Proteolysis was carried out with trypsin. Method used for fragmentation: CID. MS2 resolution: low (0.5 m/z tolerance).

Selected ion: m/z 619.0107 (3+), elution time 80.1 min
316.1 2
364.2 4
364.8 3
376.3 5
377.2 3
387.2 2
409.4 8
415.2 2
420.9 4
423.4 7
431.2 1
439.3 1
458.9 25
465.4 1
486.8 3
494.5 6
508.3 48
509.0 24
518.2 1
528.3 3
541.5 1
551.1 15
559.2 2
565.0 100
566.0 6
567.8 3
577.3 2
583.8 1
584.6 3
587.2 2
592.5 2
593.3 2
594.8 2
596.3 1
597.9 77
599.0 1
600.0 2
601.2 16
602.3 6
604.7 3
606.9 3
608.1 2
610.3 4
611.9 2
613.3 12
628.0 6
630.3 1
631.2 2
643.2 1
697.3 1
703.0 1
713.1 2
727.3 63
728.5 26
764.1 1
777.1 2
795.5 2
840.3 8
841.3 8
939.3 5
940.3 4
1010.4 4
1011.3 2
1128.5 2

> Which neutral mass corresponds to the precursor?
Subtract 1.00728 from the m/z and multiply the result by 3: 1854.010 Da.

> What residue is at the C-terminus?
R (arginine).

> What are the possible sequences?
(tmt)-SFHPFAVLPAQQQR 0.99

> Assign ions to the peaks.
727.3 [y6], 364.2 [y6²⁺], 840.3 [y7], 420.9 [y7²⁺], 939.3 [y8], 1010.4 [y9], 628.0 [y11²⁺], 601.2 [b3], 458.9 [b6²⁺], 508.3 [b7²⁺], 565.0 [b8²⁺], 602.3 [b3 iso1], 728.5 [y6 iso1], 1011.3 [y9 iso1]

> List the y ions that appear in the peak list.
y6, y7, y8, y9 and y11.

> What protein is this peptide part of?
Gasdermin-E (Gsdme, Q9Z2D3), residues 295 to 308.